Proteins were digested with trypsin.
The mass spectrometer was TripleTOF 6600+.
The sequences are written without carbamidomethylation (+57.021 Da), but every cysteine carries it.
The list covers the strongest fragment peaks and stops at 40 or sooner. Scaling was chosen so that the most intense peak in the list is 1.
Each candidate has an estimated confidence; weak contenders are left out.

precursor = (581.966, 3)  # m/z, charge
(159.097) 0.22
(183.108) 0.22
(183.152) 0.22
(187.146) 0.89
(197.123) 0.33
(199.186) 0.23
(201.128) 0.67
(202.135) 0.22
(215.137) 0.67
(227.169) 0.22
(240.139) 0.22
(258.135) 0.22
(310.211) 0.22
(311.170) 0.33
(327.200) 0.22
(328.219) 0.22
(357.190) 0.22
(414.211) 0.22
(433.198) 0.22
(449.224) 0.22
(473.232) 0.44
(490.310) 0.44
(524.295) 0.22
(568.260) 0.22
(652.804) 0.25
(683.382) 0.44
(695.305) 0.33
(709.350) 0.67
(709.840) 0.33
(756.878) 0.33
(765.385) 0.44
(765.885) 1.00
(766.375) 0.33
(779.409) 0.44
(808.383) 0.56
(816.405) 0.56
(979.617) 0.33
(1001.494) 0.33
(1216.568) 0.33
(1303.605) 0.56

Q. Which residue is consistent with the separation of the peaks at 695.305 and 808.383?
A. They sit 113.078 apart, and that matches leucine or isoleucine (L/I) (residue mass 113.084).

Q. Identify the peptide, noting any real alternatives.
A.
1. ITLLSGDVHLCCISR, confident

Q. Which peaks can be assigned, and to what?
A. 187.15 [a2]; 215.14 [b2]; 310.21 [b3-H2O]; 328.22 [b3]; 473.23 [y7++]; 695.31 [y5]; 756.88 [y13-NH3++]; 765.39 [y13++]; 808.38 [y6]; 1216.57 [y10]; 1303.61 [y11]

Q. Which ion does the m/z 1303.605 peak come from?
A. The signal at m/z 1303.605 is annotated y11: the last 11 residues (SGDVHLCCISR), charge 1+.

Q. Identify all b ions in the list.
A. b2 and b3.